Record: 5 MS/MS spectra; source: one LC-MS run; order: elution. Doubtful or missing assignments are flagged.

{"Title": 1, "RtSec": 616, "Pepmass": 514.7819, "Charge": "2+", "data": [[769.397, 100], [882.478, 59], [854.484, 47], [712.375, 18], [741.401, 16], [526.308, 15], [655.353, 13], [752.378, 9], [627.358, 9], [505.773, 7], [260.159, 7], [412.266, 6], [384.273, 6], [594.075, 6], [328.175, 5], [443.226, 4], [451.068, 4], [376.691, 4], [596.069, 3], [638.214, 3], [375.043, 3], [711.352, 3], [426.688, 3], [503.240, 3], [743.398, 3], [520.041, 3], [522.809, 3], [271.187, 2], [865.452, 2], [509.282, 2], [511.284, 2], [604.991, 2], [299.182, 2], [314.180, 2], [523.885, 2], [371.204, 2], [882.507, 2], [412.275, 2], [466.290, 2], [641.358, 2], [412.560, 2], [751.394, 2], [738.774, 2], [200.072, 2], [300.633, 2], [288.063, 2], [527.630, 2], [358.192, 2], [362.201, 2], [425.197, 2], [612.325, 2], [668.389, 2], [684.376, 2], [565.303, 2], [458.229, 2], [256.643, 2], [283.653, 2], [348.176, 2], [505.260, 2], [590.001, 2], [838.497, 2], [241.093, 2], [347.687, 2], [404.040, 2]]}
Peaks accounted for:
260.16: y(2)
503.24: y(5)
299.18: b(3)
412.27: b(4)
526.31: b(5)
655.35: b(6)
328.18: b(6) 2+
712.38: b(7)
769.40: b(8)
882.48: b(9)
509.28: b(5)-NH3
347.69: b(7)-H2O 2+
348.18: b(7)-NH3 2+
751.39: b(8)-H2O
752.38: b(8)-NH3
376.69: b(8)-NH3 2+
865.45: b(9)-NH3
271.19: a(3)
384.27: a(4)
627.36: a(6)
684.38: a(7)
741.40: a(8)
854.48: a(9)
505.77: prec-H2O 2+
What it could be: {"ARALNEGGLQ": 0.95}
Organism: Mus musculus | Order taken from the database: A1-A3

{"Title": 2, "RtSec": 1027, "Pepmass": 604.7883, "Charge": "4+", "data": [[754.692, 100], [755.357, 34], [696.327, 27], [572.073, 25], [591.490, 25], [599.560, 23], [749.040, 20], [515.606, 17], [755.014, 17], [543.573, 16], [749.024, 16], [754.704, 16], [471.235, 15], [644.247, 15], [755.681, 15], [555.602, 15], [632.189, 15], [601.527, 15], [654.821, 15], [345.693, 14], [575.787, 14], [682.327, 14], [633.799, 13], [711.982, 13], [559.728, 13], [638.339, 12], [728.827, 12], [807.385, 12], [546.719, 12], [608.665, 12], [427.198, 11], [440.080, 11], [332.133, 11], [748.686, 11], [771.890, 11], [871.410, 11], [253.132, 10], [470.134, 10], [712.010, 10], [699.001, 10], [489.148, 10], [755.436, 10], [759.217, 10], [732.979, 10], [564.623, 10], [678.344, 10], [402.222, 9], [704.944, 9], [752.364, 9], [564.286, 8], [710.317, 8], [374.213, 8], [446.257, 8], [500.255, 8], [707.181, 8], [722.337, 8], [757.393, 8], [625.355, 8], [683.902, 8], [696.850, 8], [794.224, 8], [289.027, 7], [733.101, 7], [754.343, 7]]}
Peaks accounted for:
374.21: y(3)
696.33: y(11) 2+
722.34: y(18) 3+
754.69: y(19) 3+
What it could be: {"GPPLRGSNMDFREPTEEERAQ": 0.30}

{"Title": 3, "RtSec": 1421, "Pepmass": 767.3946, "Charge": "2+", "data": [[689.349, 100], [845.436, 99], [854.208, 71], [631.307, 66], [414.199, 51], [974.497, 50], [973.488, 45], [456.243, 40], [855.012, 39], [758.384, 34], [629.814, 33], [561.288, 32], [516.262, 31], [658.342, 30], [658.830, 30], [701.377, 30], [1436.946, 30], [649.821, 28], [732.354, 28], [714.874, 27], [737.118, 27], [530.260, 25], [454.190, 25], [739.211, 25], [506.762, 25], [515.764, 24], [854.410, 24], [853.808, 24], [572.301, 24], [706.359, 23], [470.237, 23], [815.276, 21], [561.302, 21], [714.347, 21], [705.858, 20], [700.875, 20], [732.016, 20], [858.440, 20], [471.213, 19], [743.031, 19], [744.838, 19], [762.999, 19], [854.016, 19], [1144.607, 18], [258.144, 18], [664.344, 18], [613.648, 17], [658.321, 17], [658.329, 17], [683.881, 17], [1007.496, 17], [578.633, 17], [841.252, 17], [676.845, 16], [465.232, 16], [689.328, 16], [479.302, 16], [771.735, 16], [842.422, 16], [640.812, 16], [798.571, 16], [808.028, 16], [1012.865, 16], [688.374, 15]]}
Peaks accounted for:
561.29: y(6)
689.35: y(7)
530.26: b(5)
631.31: b(6)
732.35: b(7)
845.44: b(8)
973.49: b(9)
515.76: b(10) 2+
572.30: b(11) 2+
629.81: b(12) 2+
658.33: b(13) 2+
714.87: b(14) 2+
258.14: y(3)-H2O
714.35: b(7)-H2O
506.76: b(10)-H2O 2+
649.82: b(13)-NH3 2+
705.86: b(14)-H2O 2+
706.36: b(14)-NH3 2+
758.38: prec-H2O 2+
414.20: internal QGLD
516.26: b(10) 2+ 13C
974.50: b(9) 13C
What it could be: {"GTNKETTIQGLDGLS": 0.99}
Organism: Mus musculus | Order taken from the database: G1-E5

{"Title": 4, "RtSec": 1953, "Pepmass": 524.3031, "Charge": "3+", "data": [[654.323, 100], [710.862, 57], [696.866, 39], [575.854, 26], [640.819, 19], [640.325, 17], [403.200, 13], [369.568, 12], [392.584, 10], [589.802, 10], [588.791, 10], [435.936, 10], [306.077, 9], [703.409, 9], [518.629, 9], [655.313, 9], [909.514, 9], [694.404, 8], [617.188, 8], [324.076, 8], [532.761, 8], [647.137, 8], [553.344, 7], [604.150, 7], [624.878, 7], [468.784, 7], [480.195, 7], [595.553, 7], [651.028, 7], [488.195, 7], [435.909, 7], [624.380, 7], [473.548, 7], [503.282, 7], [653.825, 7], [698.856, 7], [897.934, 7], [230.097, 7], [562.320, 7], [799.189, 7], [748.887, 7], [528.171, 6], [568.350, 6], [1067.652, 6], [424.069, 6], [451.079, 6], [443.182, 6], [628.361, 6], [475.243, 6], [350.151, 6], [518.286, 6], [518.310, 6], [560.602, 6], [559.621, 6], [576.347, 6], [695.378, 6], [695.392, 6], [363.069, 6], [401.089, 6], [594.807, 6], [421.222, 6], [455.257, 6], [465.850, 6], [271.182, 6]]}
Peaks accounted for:
468.78: b(8) 2+
575.85: b(10) 2+
624.38: b(11) 2+
703.41: b(13) 2+
403.20: y(4)-H2O
694.40: b(13)-H2O 2+
518.63: prec-NH3 3+
624.88: b(11) 2+ 13C
What it could be: {"LKPRDLNVLTPTGF": 0.75}

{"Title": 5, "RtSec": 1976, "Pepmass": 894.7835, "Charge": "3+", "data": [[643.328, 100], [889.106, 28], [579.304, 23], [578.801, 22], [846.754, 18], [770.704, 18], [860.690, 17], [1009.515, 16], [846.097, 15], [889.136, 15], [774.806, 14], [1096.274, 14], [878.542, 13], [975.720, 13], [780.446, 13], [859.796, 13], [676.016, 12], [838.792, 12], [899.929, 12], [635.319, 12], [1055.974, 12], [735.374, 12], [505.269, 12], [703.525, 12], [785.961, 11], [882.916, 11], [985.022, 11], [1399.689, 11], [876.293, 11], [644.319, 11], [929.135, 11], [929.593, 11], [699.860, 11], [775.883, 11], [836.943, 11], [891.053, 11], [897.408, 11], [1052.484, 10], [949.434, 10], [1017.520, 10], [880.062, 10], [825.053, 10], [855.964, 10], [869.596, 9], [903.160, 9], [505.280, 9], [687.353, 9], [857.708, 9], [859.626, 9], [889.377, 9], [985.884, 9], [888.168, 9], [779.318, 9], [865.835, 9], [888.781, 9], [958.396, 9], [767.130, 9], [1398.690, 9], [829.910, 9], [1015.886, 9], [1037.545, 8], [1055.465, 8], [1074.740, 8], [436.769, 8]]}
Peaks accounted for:
949.43: y(15) 2+
1009.52: b(9)
505.27: b(9) 2+
578.80: b(10) 2+
643.33: b(11) 2+
735.37: b(13) 2+
897.41: y(14)-NH3 2+
888.78: prec-H2O 3+
889.11: prec-NH3 3+
579.30: b(10) 2+ 13C
What it could be: {"QRAKVAMSHFEPSEYIRYDLLE": 0.60}

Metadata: Organism(s): Mus musculus. No digest: the peptides were measured without adding a protease. Spectrometer: timsTOF HT.